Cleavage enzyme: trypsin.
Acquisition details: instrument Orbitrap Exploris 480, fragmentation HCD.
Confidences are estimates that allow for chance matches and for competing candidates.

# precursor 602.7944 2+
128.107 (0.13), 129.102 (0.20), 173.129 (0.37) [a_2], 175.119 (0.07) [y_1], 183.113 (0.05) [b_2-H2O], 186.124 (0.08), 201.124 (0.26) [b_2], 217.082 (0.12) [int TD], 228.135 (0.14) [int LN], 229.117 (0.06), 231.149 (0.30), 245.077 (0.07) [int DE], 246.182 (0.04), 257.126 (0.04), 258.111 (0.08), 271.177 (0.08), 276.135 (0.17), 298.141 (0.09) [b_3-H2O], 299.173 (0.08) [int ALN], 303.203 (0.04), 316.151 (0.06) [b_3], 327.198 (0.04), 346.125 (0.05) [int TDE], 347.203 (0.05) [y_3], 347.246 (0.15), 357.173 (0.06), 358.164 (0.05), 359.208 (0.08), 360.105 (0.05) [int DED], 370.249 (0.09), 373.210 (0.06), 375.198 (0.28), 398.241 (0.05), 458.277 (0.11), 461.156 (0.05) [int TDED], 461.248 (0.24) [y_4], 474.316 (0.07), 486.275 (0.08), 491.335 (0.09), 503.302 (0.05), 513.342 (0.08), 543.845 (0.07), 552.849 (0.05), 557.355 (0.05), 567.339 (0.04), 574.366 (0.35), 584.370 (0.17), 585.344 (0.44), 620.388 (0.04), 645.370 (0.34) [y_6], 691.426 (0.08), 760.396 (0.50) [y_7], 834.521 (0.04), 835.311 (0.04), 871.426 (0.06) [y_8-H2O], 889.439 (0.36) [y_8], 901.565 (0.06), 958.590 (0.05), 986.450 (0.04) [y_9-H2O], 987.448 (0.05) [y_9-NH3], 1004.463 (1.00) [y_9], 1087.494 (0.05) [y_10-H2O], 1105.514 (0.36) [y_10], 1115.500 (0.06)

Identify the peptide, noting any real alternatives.
- VTDEDALNTAR [0.99]

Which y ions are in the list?
y1, y3, y4, y6, y7, y8, y9 and y10.